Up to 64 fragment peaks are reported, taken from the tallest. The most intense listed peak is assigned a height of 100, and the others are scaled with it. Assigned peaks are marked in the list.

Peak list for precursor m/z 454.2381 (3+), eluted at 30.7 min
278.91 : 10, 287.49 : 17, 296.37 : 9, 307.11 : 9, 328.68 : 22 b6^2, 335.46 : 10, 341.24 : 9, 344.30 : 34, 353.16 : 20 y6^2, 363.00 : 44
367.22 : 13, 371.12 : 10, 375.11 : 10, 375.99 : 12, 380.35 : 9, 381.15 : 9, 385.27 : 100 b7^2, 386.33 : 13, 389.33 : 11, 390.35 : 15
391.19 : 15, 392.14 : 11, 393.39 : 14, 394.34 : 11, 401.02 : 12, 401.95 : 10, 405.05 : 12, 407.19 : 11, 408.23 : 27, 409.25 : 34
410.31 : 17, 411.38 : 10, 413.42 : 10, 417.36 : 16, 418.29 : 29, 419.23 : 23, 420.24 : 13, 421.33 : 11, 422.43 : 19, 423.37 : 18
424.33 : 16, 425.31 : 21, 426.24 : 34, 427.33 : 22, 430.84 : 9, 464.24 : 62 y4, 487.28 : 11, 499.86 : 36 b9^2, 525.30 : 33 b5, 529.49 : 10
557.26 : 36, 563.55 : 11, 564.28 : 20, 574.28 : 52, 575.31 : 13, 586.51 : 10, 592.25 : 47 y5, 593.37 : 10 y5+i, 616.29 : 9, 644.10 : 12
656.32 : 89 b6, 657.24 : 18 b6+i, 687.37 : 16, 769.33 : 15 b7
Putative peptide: RPAEAMLQTSTR (secure)
PTMs: none
Mass error: -0.3 ppm
Bonds covered: 5 of 11
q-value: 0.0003
Protein: Leucine-rich repeat protein (TCDM_06378, V5BC30)
Protein positions: 656-667
Neutral mass: 1359.692 Da

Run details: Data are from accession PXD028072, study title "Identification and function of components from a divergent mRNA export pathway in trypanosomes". This one is from Trypanosoma cruzi Dm28c. Sample details: strain: Dm28c; genotype: wild type. The protein sample was treated with trypsin for digestion. The experiment used LTQ Orbitrap XL ETD as its mass spectrometer. Fragment masses are of low resolution, good to about 0.5 m/z.